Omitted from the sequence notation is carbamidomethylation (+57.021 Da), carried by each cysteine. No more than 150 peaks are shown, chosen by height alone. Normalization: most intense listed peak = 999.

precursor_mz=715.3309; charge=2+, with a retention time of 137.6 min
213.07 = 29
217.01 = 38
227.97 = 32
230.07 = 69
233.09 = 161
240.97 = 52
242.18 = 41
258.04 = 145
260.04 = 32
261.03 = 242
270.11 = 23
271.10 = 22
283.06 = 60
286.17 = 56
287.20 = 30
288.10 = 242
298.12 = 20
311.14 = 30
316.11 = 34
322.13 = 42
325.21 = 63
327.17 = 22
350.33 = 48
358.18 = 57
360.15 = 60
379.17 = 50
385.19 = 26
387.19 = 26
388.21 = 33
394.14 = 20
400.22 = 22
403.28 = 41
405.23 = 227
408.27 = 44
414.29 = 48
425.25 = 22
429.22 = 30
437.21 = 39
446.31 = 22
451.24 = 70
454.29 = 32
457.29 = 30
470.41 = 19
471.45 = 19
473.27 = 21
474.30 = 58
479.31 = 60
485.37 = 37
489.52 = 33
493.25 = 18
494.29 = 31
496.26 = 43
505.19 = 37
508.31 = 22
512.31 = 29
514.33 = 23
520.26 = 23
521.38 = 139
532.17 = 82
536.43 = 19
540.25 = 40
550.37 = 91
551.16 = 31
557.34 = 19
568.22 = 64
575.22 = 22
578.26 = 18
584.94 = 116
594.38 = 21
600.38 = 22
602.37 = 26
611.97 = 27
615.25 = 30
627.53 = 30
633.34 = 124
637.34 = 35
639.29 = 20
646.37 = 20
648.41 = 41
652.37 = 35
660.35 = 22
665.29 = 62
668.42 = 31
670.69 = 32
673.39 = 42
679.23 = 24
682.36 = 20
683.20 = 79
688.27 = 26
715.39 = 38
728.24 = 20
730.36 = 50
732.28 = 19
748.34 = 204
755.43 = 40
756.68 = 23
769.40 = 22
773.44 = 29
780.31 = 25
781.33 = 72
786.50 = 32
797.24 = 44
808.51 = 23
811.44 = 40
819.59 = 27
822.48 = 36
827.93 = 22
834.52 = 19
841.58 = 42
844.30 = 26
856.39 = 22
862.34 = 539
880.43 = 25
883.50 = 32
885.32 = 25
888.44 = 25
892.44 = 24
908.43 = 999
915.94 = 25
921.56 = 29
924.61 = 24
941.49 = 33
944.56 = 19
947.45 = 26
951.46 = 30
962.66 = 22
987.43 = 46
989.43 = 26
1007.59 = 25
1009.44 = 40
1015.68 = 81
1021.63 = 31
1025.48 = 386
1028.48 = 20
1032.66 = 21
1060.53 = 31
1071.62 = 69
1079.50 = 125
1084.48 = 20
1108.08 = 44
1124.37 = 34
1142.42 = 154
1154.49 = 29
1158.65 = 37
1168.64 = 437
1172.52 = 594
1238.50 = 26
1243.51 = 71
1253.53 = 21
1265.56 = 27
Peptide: WAFYNDTEDLR
ID confidence: 0.99
Alternatives: none in contention
Formula: C65H88N16O21; Precursor mass error: +11.4 ppm; Backbone bonds with an ion: 9 of 10
Annotation: 230.07 a2, 258.04 b2, 288.10 y2, 385.19 y3-H2O, 387.19 b3-H2O, 403.28 y3, 405.23 b3, 532.17 y4, 540.25 a4, 550.37 b4-H2O, 568.22 b4, 615.25 y5-H2O, 633.34 y5, 665.29 b5-NH3, 682.36 b5, 730.36 y6-H2O, 748.34 y6, 780.31 b6-NH3, 797.24 b6, 862.34 y7, 880.43 b7-H2O, 1009.44 b8-H2O, 1025.48 y8, 1124.37 b9-H2O, 1142.42 b9, 1154.49 y9-H2O, 1172.52 y9, 1238.50 b10-NH3, 1243.51 y10

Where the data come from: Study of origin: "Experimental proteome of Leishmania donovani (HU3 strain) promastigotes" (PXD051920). This one is from Leishmania donovani. Sample conditions: strain: HU3; material: promastigote cells; time: mid-logarithmic growth phase; medium: RPMI with 10% fetal bovine serum and hemin. The sample was digested using trypsin. Data were collected on LTQ Orbitrap Velos. Expect fragment mass errors of up to 0.5 m/z.